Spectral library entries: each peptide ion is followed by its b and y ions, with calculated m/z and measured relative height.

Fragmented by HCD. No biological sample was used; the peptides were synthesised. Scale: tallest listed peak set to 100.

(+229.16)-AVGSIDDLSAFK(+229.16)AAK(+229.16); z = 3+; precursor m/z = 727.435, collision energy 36
	301.2073|84.0 [b1]
	376.2757|45.0 [y1]
	400.2757|50.0 [b2]
	438.3076|24.0 [y4^2]
	447.3128|35.0 [y2]
	457.2972|17.0 [b3]
	511.8418|32.0 [y5^2]
	518.3500|60.0 [y3]
	544.3292|30.0 [b4]
	547.3604|28.0 [y6^2]
	590.8763|23.0 [y7^2]
	647.4184|100.0 [y8^2]
	657.4133|14.0 [b5]
	704.9318|47.0 [y9^2]
	762.4453|16.0 [y10^2]
	772.4402|34.0 [b6]
	818.9874|9.0 [y11^2]
	831.9770|27.0 [b12^2]
	862.5034|9.0 [y12^2]
	867.4955|16.0 [b13^2]
	875.6078|15.0 [y4]
	887.4672|65.0 [b7]
	891.0141|37.0 [y13^2]
	903.0141|8.0 [b14^2]
	940.5483|31.0 [y14^2]
	1000.5513|8.0 [b8]
	1022.6763|10.0 [y5]
	1087.5833|6.0 [b9]
	1093.7134|5.0 [y6]
	1158.6204|5.0 [b10]
	1180.7454|7.0 [y7]
	1305.6888|2.0 [b11]

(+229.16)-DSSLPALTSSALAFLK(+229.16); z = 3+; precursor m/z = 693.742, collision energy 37
	376.2757|84.0 [y1]
	489.3598|66.0 [y2]
	519.2612|9.0 [b3]
	632.3453|84.0 [b4]
	636.4282|93.0 [y3]
	707.4653|67.0 [y4]
	729.3980|3.0 [b5]
	800.4351|100.0 [b6]
	820.5494|26.0 [y5]
	891.5865|9.0 [y6]
	913.5192|43.0 [b7]
	978.6185|7.0 [y7]
	1014.5669|8.0 [b8]
	1065.6505|4.0 [y8]
	1188.6310|3.0 [b10]
	1259.6681|3.0 [b11]

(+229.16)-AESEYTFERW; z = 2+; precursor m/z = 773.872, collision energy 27
	205.0972|6.9 [y1]
	301.2073|20.7 [b1]
	361.1983|37.9 [y2]
	430.2499|27.6 [b2]
	490.2408|3.4 [y3]
	517.2819|6.9 [b3]
	637.3093|6.9 [y4]
	646.3245|41.4 [b4]
	671.8275|100.0 [b9^2]
	809.3879|31.0 [b5]
	901.4203|41.4 [y6]
	910.4355|51.7 [b6]
	1030.4629|10.3 [y7]
	1057.5039|27.6 [b7]
	1117.4949|41.4 [y8]
	1186.5465|62.1 [b8]
	1246.5375|31.0 [y9]

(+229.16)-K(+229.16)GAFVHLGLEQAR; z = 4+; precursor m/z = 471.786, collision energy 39
	175.1190|11.0 [y1]
	246.1561|3.0 [y2]
	294.2177|1.0 [b1^2]
	322.7284|1.0 [b2^2]
	358.2470|27.0 [b3^2]
	366.8990|6.0 [b6^3]
	374.2146|10.0 [y3]
	423.6008|5.0 [b8^3]
	431.7812|100.0 [b4^2]
	462.2565|2.0 [y8^2]
	481.3154|87.0 [b5^2]
	503.2572|11.0 [y4]
	549.8448|14.0 [b6^2]
	616.3413|7.0 [y5]
	634.8976|1.0 [b8^2]
	673.3628|47.0 [y6]
	715.4867|2.0 [b3]
	786.4468|15.0 [y7]
	862.5551|5.0 [b4]
	923.5057|1.0 [y8]
	961.6235|4.0 [b5]

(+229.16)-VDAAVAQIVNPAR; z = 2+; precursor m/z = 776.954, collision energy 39
	175.1190|55.0 [y1]
	246.1561|3.0 [y2]
	329.2386|37.0 [b1]
	343.2088|42.0 [y3]
	444.2656|100.0 [b2]
	457.2518|12.0 [y4]
	515.3027|33.0 [b3]
	556.3202|10.0 [y5]
	586.3398|64.0 [b4]
	669.4042|9.0 [y6]
	685.4082|57.0 [b5]
	756.4453|38.0 [b6]
	797.4628|12.0 [y7]
	868.4999|31.0 [y8]
	884.5039|62.0 [b7]
	967.5684|17.0 [y9]
	997.5880|26.0 [b8]
	1038.6055|20.0 [y10]
	1096.6564|14.0 [b9]
	1109.6426|71.0 [y11]
	1210.6993|10.0 [b10]
	1224.6696|50.0 [y12]

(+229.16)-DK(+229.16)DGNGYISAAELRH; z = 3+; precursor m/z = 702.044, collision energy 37
	156.0768|64.3 [y1]
	345.1971|14.3 [b1]
	409.2446|100.0 [b3^2]
	425.2619|35.7 [y3]
	494.7768|21.4 [b5^2]
	523.2875|28.6 [b6^2]
	604.8192|71.4 [b7^2]
	625.3416|7.1 [y5]
	661.3613|42.8 [b8^2]
	704.8773|28.6 [b9^2]
	740.3958|14.3 [b10^2]
	775.9144|21.4 [b11^2]
	783.4108|35.7 [y7]
	840.4357|42.8 [b12^2]
	896.4948|28.6 [y8]
	896.9777|14.3 [b13^2]
	975.0283|50.0 [b14^2]
	1287.6440|21.4 [y12]

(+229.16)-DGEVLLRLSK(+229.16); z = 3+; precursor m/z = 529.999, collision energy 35
	345.1971|32.2 [b1]
	366.7501|10.7 [y4^2]
	376.2757|35.7 [y1]
	402.2186|7.1 [b2]
	423.2921|7.1 [y5^2]
	463.3078|92.9 [y2]
	479.8342|7.1 [y6^2]
	506.8031|53.6 [b7^2]
	529.3684|85.7 [y7^2]
	531.2612|100.0 [b3]
	563.3451|7.1 [b8^2]
	576.3918|100.0 [y3]
	606.8611|7.1 [b9^2]
	622.4004|64.3 [y9^2]
	630.3297|96.4 [b4]
	743.4137|71.4 [b5]
	856.4977|10.7 [b6]

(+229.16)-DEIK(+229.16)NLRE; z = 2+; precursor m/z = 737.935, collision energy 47
	304.1616|17.0 [y2]
	345.1971|60.0 [b1]
	417.2456|16.0 [y3]
	474.2397|100.0 [b2]
	501.3189|13.0 [y6^2]
	529.8160|18.0 [b5^2]
	531.2885|8.0 [y4]
	565.8402|9.0 [y7^2]
	587.3238|36.0 [b3]
	1001.6305|16.0 [y6]
	1130.6731|18.0 [y7]

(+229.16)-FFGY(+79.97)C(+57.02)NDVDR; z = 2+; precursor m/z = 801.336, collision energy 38
	175.1190|100.0 [y1]
	290.1459|12.0 [y2]
	377.2386|42.0 [b1]
	389.2143|59.0 [y3]
	504.2412|7.0 [y4]
	524.3070|19.0 [b2]
	581.3285|20.0 [b3]
	618.2842|3.0 [y5]
	778.3148|5.0 [y6]
	824.3582|22.0 [b4]
	984.3888|4.0 [b5]
	1078.3660|8.0 [y8]
	1098.4318|4.0 [b6]
	1213.4586|17.0 [b7]
	1225.4343|11.0 [y9]
	1427.5541|11.0 [b9]

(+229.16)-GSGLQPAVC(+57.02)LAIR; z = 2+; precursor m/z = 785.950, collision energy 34
	175.1190|48.0 [y1]
	287.1917|16.0 [b1]
	288.2030|7.0 [y2]
	374.2237|17.0 [b2]
	431.2452|17.0 [b3]
	544.3292|44.0 [b4]
	632.3549|7.0 [y5]
	672.3878|100.0 [b5]
	731.4233|6.0 [y6]
	840.4777|24.0 [b7]
	899.5131|80.0 [y8]
	939.5461|24.0 [b8]
	1027.5717|20.0 [y9]
	1099.5768|18.0 [b9]
	1140.6558|7.0 [y10]
	1197.6772|14.0 [y11]
	1212.6608|7.0 [b10]
	1283.6979|13.0 [b11]
	1284.7092|19.0 [y12]

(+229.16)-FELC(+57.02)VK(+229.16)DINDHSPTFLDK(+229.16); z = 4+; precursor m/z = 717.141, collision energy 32
	376.2312|2.0 [y4^2]
	376.2757|36.0 [y1]
	377.2386|2.0 [b1]
	426.7551|2.0 [y5^2]
	475.2814|67.0 [y6^2]
	491.3027|49.0 [y2]
	506.2812|4.0 [b2]
	518.7974|12.0 [y7^2]
	587.3269|5.0 [y8^2]
	604.3867|39.0 [y3]
	610.6589|41.0 [b11^3]
	618.3647|9.0 [b6^2]
	619.3653|4.0 [b3]
	639.6696|100.0 [b12^3]
	644.8404|1.0 [y9^2]
	672.0204|9.0 [b13^3]
	675.8782|26.0 [b7^2]
	696.3894|4.0 [y14^3]
	705.7030|15.0 [b14^3]
	732.4203|8.0 [b8^2]
	751.4551|30.0 [y4]
	754.7258|7.0 [b15^3]
	758.4039|3.0 [y11^2]
	779.3959|2.0 [b4]
	787.4277|1.0 [y16^3]
	789.4417|8.0 [b9^2]
	792.4205|4.0 [b16^3]
	830.7628|4.0 [b17^3]
	846.9552|55.0 [b10^2]
	852.5028|12.0 [y5]
	915.4847|20.0 [b11^2]
	949.5556|49.0 [y6]
	959.0007|26.0 [b12^2]
	1036.5876|7.0 [y7]